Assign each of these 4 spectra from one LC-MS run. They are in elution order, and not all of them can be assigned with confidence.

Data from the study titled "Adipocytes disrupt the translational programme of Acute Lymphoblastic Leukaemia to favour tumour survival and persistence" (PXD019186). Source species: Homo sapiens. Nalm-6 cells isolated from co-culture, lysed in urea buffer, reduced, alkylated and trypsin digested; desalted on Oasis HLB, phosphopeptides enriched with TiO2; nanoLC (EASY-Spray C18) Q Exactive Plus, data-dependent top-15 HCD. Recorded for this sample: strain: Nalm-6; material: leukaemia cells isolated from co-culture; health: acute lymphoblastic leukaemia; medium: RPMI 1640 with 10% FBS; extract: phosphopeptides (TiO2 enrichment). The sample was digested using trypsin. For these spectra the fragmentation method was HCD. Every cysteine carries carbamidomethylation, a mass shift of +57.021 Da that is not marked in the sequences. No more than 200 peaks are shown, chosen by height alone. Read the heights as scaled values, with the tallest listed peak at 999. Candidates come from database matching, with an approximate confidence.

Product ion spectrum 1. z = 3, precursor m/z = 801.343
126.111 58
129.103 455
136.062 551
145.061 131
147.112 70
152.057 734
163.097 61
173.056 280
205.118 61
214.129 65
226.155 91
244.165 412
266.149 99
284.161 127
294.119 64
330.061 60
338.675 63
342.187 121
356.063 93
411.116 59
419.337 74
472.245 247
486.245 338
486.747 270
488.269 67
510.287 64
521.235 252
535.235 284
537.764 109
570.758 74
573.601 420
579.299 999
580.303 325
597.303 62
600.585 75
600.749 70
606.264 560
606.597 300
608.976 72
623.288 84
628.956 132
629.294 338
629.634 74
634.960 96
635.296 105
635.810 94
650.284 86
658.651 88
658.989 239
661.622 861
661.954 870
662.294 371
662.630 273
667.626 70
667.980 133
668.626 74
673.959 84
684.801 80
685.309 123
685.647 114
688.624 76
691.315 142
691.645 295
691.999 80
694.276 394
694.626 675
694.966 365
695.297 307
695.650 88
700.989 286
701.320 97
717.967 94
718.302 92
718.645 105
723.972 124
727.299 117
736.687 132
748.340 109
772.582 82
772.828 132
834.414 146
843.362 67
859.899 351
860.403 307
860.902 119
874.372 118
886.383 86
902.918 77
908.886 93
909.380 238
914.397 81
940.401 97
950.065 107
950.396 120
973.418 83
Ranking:
1. RGQPAS[Phospho]PSAHMVS[Phospho]HSHSPSVVS, probability 0.50
2. RGQPAS[Phospho]PSAHMVSHSHS[Phospho]PSVVS, probability 0.20
3. RGQPASPS[Phospho]AHMVS[Phospho]HSHSPSVVS, probability 0.15
4. RGQPASPS[Phospho]AHMVSHSHS[Phospho]PSVVS, probability 0.05
Localization is not certain.
Annotated peaks, assuming the first: 205.118 (y2), 488.269 (y5), 214.129 (b2), 342.187 (b3), 535.235 (b10++), 600.749 (b11++), 650.284 (b12++), 579.299 (b6-H3PO4), 338.675 (b7-H3PO4++), 834.414 (b9-H3PO4), 486.245 (b10-H3PO4++), 684.801 (b13-H3PO4++), 908.886 (b17-H3PO4++), 486.747 (b10-H3PO4++ isotope), 580.303 (b6-H3PO4 isotope)

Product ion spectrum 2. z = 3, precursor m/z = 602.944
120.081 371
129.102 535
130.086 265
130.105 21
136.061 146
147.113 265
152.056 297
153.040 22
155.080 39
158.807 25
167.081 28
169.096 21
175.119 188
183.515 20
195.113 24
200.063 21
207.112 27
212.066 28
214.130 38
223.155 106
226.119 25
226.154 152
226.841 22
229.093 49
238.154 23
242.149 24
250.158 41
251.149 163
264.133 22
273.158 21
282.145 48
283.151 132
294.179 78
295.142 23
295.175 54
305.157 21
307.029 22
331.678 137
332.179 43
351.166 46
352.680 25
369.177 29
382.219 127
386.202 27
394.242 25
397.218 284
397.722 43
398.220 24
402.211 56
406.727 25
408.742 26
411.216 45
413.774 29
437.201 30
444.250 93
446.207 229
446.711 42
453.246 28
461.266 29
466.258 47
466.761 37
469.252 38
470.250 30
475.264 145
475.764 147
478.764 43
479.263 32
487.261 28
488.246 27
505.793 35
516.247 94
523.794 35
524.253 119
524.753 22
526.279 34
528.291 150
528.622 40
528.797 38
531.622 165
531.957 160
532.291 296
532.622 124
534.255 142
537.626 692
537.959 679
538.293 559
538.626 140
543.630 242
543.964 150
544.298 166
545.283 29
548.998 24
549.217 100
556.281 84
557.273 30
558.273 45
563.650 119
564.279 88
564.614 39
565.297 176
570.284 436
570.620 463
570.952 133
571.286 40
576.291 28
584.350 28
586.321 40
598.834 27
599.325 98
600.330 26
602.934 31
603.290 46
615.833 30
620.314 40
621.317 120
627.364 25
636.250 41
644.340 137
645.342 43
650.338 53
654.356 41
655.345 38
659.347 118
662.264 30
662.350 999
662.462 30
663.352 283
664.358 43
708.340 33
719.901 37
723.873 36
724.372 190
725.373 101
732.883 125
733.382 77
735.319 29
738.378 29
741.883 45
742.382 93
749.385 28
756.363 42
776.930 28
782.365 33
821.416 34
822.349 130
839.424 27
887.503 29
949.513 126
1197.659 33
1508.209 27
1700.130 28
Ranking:
1. RGS[Phospho]VSSVS[Phospho]PKPPSSFK, probability 0.85
2. RGSVSS[Phospho]VS[Phospho]PKPPSSFK, probability 0.10
Localization is not certain.
Annotated peaks, assuming the first: 147.113 (y1), 294.179 (y2), 565.297 (y5), 283.151 (y5++), 662.350 (y6), 331.678 (y6++), 887.503 (y8), 444.250 (y8++), 214.130 (b2), 129.102 (y1-H2O), 130.086 (y1-NH3), 644.340 (y6-H2O), 478.764 (y9-H3PO4++), 382.219 (b4-H3PO4), 469.252 (b5-H3PO4), 549.217 (b5-H2O), 556.281 (b6-H3PO4), 636.250 (b6-H2O), 655.345 (b7-H3PO4), 735.319 (b7-H2O), 822.349 (b8-H3PO4), 524.253 (b10-H3PO4++), 708.340 (b14-H3PO4++), 570.284 (precursor-H3PO4+++), 264.133 (int. PPS-H2O), 282.145 (int. PPS), 369.177 (int. PPSS), 516.247 (int. PPSSF), 120.081 (imm F), 130.105 (y1-H2O isotope), 332.179 (y6++ isotope), 479.263 (y9-H3PO4++ isotope), 524.753 (b10-H3PO4++ isotope), 570.620 (precursor-H3PO4+++ isotope), 570.952 (precursor-H3PO4+++ 2nd isotope), 571.286 (precursor-H3PO4+++ 3rd isotope), 645.342 (y6-H2O isotope), 663.352 (y6 isotope), 664.358 (y6 2nd isotope)

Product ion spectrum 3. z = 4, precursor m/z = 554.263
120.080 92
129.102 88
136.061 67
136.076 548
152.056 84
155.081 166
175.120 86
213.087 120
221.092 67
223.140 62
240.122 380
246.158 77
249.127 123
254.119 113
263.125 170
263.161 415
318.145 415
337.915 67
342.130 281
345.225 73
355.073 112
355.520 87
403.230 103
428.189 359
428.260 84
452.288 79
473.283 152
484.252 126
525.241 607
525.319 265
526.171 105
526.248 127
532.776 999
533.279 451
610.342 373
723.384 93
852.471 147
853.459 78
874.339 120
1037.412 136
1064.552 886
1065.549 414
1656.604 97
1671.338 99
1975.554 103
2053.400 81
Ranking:
1. DRSS[Phospho]PPPGYIPDELHQVAR, probability 0.75
2. DRS[Phospho]SPPPGYIPDELHQVAR, probability 0.25
Localization is not certain.
Annotated peaks, assuming the first: 175.120 (y1), 246.158 (y2), 345.225 (y3), 473.283 (y4), 610.342 (y5), 852.471 (y7), 484.252 (y8++), 1064.552 (y9), 532.776 (y9++), 355.520 (y9+++), 526.171 (b4), 874.339 (b8), 1037.412 (b9), 428.189 (b4-H3PO4), 525.241 (b5-H3PO4), 263.125 (b5-H3PO4++), 155.081 (int. PG), 213.087 (int. PD), 221.092 (int. GY), 318.145 (int. PGY), 342.130 (int. PDE), 136.076 (imm Y), 526.248 (b5-H3PO4 isotope), 533.279 (y9++ isotope), 1065.549 (y9 isotope)

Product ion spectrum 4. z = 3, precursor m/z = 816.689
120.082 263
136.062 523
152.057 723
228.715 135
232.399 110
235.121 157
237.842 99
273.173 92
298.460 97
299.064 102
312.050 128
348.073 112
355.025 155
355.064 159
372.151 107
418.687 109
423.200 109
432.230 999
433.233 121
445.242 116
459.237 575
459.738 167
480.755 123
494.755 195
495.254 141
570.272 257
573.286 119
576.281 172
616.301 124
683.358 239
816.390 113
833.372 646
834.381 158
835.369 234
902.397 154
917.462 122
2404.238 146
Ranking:
1. DGLHFLPHASSSAQS[Phospho]PCGSPGMK, probability 0.60
2. DGLHFLPHASSS[Phospho]AQSPCGSPGMK, probability 0.15
3. DGLHFLPHASS[Phospho]SAQSPCGSPGMK, probability 0.05
Localization is not certain.
Annotated peaks, assuming the first: 432.230 (y4), 576.281 (y6), 833.372 (y8), 423.200 (b4), 570.272 (b5), 683.358 (b6), 917.462 (b8), 459.237 (b8++), 494.755 (b9++), 902.397 (y9-H3PO4), 616.301 (b12-H2O++), 235.121 (int. PH), 120.082 (imm F), 433.233 (y4 isotope), 459.738 (b8++ isotope), 495.254 (b9++ isotope), 834.381 (y8 isotope)